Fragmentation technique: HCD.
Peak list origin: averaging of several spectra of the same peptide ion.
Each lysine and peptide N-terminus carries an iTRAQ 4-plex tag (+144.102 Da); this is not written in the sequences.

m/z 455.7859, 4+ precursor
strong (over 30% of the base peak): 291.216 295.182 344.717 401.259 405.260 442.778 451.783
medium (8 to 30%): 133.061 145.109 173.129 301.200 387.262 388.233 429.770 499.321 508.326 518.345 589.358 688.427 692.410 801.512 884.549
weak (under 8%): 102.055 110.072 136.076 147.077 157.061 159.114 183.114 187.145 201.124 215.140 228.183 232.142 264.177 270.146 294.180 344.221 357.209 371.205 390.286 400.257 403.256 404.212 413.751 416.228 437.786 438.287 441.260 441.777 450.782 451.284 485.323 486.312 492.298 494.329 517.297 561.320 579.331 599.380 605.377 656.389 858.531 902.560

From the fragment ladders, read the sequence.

Precursor record: m/z 455.7859 | charge 4+ | neutral mass 1819.114 Da.

y series, reading in from the C-terminus, initial value water plus a proton (19.018):
y1 291.216: +272.198 = K(+144.10)
y2 405.260: +114.044 = N
y3 518.345: +113.085 = L/I
y4 605.377: +87.032 = S
y5 692.410: +87.033 = S
How far from the last y ion to MH+? 1127.71 = a stretch of undetermined residues

b series, reading in from the N-terminus, initial value a proton (1.007):
b? 589.358: +588.351 = a stretch of undetermined residues
b? 688.427: +99.069 = V
b? 801.512: +113.085 = L/I
b? 902.560: +101.048 = T

Given the precursor mass, the b ion at 902.560 and the y ion at 692.410 break bonds that are 226.16 apart: perhaps L/I + L/I

That gives {588.351}VLT{226.16}SSLNK; these steps do not settle the rest. Each L may be isoleucine.

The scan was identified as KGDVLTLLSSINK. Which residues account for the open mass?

The gap of 588.351 is (+144.10)-K(+144.10)GD, calculated 588.347.
The gap of 226.16 is LL, calculated 226.168.
Total: 1819.114 Da calculated, 1819.114 Da from the precursor.

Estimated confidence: 99%
Explained peaks: whole tag 145.109 | internal-LS-CO 173.129 | internal-LS-H2O 183.114 | internal-LT-CO 187.145 | internal-LS 201.124 | internal-LT 215.140 | y1 291.216 | b3++ 295.182 | b4++ 344.717 | y2-NH3 388.233 | b5++ 401.259 | y6++ 403.256 | y2 405.260 | b6-H2O++ 442.778 | parent-H2O++++ 451.284 | b6++ 451.783 | b7-H2O++ 499.321 | b7++ 508.326 | y3 518.345 | b3 589.358 | b9-H2O++ 599.380 | y4 605.377 | b4 688.427 | y5 692.410 | b5 801.512 | b6-H2O 884.549 | b6 902.560